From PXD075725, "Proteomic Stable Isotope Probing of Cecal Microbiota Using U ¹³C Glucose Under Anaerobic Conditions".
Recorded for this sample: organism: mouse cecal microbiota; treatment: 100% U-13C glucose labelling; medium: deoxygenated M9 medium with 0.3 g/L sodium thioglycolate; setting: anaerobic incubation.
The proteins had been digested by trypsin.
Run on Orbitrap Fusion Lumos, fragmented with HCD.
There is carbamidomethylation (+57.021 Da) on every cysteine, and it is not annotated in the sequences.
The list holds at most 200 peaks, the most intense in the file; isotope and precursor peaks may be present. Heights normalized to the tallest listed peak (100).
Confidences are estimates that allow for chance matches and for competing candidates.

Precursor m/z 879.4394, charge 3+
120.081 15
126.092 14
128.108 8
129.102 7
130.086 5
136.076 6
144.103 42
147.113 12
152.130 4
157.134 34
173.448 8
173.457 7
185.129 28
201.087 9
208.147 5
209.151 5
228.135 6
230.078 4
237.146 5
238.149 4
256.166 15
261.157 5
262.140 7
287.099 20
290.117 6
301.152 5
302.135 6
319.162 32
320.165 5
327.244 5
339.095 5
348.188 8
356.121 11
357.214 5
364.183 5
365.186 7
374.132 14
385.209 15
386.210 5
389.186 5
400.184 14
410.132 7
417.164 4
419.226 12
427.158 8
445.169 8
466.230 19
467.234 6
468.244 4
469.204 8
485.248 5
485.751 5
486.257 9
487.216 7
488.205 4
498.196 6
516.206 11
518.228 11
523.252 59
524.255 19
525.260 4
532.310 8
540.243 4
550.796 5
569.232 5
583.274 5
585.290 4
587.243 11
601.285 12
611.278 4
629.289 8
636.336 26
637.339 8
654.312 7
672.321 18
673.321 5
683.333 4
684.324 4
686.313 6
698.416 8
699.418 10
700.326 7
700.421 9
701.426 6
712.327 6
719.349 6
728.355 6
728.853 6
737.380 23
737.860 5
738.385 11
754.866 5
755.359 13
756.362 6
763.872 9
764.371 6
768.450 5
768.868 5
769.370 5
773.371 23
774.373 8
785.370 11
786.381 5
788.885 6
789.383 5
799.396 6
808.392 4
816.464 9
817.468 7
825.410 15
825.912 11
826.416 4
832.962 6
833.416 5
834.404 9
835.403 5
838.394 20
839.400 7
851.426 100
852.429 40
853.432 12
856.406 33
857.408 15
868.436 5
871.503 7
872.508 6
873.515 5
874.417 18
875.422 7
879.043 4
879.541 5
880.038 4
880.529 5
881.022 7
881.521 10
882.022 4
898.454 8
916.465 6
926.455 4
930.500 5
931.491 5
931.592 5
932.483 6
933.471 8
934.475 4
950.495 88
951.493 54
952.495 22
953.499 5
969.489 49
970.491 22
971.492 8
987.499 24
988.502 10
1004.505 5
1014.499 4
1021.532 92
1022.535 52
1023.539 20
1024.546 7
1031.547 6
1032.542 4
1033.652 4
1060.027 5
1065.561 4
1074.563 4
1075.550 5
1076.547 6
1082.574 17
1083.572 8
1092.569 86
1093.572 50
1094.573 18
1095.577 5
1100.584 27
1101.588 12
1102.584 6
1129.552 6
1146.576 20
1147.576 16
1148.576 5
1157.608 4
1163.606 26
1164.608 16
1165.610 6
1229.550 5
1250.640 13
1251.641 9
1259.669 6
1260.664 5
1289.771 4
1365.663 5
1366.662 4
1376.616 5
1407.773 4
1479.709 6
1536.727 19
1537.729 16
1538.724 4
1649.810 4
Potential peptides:
1. ALAETDATTIIGGGDSAAAVNTLGFGDK | 99%
Monoisotopic mass: 2635.2977 Da; Error: -0.5 ppm; Intensity explained: 72%; Backbone bonds with an ion: 25 of 27; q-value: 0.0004; Neutral mass: 2635.296 Da
Assignments:
m/z 120.081: imm F
m/z 129.102: y1-H2O
m/z 130.086: y1-NH3
m/z 147.113: y1
m/z 157.134: a2
m/z 185.129: b2
m/z 201.087: AE internal
m/z 228.135: IGG internal
m/z 230.078: GGD internal
m/z 256.166: b3
m/z 262.140: y2
m/z 287.099: GGGD internal
m/z 301.152: y3-H2O
m/z 302.135: y3-NH3
m/z 319.162: y3
m/z 320.165: y3 M+1
m/z 357.214: a4
m/z 385.209: b4
m/z 386.210: b4 M+1
m/z 417.164: AETD internal
m/z 466.230: y4
m/z 467.234: y4 M+1
m/z 468.244: b5-H2O
m/z 486.257: b5
m/z 523.252: y5
m/z 524.255: y5 M+1
m/z 525.260: y5 M+2
m/z 583.274: b6-H2O
m/z 601.285: b6
m/z 636.336: y6
m/z 637.339: y6 M+1
m/z 654.312: b7-H2O
m/z 672.321: b7
m/z 673.321: b7 M+1
m/z 683.333: y14 2+
m/z 737.380: y7
m/z 738.385: y7 M+1
m/z 755.359: b8-H2O
m/z 756.362: b8-H2O M+1
m/z 768.868: y17 2+
m/z 769.370: y17 2+ M+1
m/z 773.371: b8
m/z 774.373: b8 M+1
m/z 825.410: y18 2+
m/z 825.912: y18 2+ M+1
m/z 826.416: y18 2+ M+2
m/z 833.416: y8-H2O
m/z 834.404: y8-NH3
m/z 835.403: y8-NH3 M+1
m/z 851.426: y8
m/z 852.429: y8 M+1
m/z 853.432: y8 M+2
m/z 856.406: b9-H2O
m/z 857.408: b9-H2O M+1
m/z 874.417: b9
m/z 875.422: b9 M+1
m/z 932.483: y20 2+
m/z 933.471: y9-NH3
m/z 934.475: y9-NH3 M+1
m/z 950.495: y9
m/z 951.493: y9 M+1
m/z 952.495: y9 M+2
m/z 953.499: y9 M+3
m/z 969.489: b10-H2O
m/z 970.491: b10-H2O M+1
m/z 971.492: b10-H2O M+2
m/z 987.499: b10
m/z 988.502: b10 M+1
m/z 1004.505: y10-NH3
m/z 1021.532: y10
m/z 1022.535: y10 M+1
m/z 1023.539: y10 M+2
m/z 1024.546: y10 M+3
m/z 1074.563: y11-H2O
m/z 1075.550: y11-NH3
m/z 1076.547: y11-NH3 M+1
m/z 1082.574: b11-H2O
m/z 1083.572: b11-H2O M+1
m/z 1092.569: y11
m/z 1093.572: y11 M+1
m/z 1094.573: y11 M+2
m/z 1095.577: y11 M+3
m/z 1100.584: b11
m/z 1101.588: b11 M+1
m/z 1102.584: b11 M+2
m/z 1146.576: y12-NH3
m/z 1147.576: y12-NH3 M+1
m/z 1148.576: y12-NH3 M+2
m/z 1157.608: b12
m/z 1163.606: y12
m/z 1164.608: y12 M+1
m/z 1165.610: y12 M+2
m/z 1250.640: y13
m/z 1251.641: y13 M+1
m/z 1365.663: y14
m/z 1366.662: y14 M+1
m/z 1479.709: y16
m/z 1536.727: y17
m/z 1537.729: y17 M+1
m/z 1538.724: y17 M+2
m/z 1649.810: y18